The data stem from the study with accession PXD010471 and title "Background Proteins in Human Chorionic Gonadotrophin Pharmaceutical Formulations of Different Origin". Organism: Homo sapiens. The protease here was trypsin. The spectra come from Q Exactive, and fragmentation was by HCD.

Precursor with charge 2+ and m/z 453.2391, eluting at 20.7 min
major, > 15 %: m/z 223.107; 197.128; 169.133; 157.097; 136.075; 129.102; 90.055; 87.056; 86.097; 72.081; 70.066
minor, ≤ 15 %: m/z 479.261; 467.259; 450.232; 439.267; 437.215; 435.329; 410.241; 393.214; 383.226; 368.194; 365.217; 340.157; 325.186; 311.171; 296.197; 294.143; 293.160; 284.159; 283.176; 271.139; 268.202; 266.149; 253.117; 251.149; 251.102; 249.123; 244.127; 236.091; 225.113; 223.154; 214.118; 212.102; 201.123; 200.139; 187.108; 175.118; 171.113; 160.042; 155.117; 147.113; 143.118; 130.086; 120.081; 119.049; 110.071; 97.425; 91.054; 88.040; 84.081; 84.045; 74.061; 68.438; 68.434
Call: GVNPVVSYA [very strong, 99%]
Mods: none | Calculated monoisotopic mass: 904.4654 Da | Intensity explained: 78% | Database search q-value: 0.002
Assignments: 136.075 Imm-Y, 129.102 a2, 90.055 y1, 72.081 Imm-V, 223.107 int(SY-CO), 197.128 int(PV), 169.133 int(PV-CO), 87.056 Imm-N, 157.097 b2, 70.066 Imm-P, 253.117 y2, 311.171 int(VNP), 271.139 b3, 296.197 int(PVV), 251.102 int(SY), 212.102 int(NP), 368.194 b4, 383.226 int(PVVS), 450.232 b5-NH3, 214.118 int(VN), 187.108 int(VS), 410.241 int(VNPV), 467.259 b5, 439.267 a5